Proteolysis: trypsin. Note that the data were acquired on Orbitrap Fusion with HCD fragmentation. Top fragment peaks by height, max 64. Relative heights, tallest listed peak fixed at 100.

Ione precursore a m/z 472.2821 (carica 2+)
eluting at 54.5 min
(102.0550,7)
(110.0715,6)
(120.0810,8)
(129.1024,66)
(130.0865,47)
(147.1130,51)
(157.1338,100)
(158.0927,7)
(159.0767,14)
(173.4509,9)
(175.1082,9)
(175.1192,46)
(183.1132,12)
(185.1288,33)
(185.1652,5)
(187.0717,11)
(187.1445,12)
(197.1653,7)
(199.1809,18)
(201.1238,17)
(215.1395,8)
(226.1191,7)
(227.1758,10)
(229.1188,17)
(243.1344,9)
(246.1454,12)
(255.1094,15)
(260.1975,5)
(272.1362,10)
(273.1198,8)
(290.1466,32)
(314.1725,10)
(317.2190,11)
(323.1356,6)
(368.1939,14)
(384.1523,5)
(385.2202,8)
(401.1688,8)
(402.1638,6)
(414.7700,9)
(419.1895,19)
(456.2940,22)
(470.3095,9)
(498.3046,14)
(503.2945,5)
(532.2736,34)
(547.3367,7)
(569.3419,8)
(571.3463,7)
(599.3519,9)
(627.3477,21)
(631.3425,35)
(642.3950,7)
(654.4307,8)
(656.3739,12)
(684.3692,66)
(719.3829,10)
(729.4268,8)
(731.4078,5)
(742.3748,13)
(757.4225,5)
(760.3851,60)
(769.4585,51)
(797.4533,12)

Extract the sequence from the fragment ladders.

The precursor sits at m/z 472.2821 with charge 2+, so the neutral mass is 942.550 Da.

From a start of water plus a proton (19.018), the y ions read from the C-terminal end:
y1 147.1130: +128.0952 = K
y2 260.1975: +113.0845 = L/I
y3 317.2190: +57.0215 = G
Difference between MH+ and the last y ion: 626.34 = a stretch that the mass alone does not identify

b ladder from the N-terminus, baseline proton = 1.007:
b2 272.1362: +271.1289 = a gap (could be D + R, in either order)
b3 385.2202: +113.0840 = L/I
b4 498.3046: +113.0844 = L/I
b5 627.3477: +129.0431 = E
b6 684.3692: +57.0215 = G
b7 797.4533: +113.0841 = L/I
From: last b ion; to: whole peptide (MH+ - H2O); difference: 128.09 = K

Sequence with mass gaps: <271.1289>LLEGLK. Leu and Ile weigh the same, so both are written L.

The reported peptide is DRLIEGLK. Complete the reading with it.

- DR: calculated 271.128, observed 271.1289
The whole peptide comes to 942.550 Da, against 942.550 measured.

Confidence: high
Fragment ions:
| m/z | ion |
|---|---|
| 102.0550 | E immonium |
| 129.1024 | y1-H2O |
| 130.0865 | y1-NH3 |
| 147.1130 | y1 |
| 255.1094 | b2-NH3 |
| 260.1975 | y2 |
| 272.1362 | b2 |
| 317.2190 | y3 |
| 368.1939 | b3-NH3 |
| 385.2202 | b3 |
| 414.7700 | y7(2+) |
| 470.3095 | a4 |
| 498.3046 | b4 |
| 599.3519 | a5 |
| 627.3477 | b5 |
| 656.3739 | a6 |
| 684.3692 | b6 |
| 769.4585 | a7 |
| 797.4533 | b7 |
Likely co-fragmented peptide: AIEVIEDR [z=2] - y1 175.1192, b2 185.1288, y2 290.1466, b3 314.1725, y3 419.1895, y4 532.2736, y5 631.3425, y6 760.3851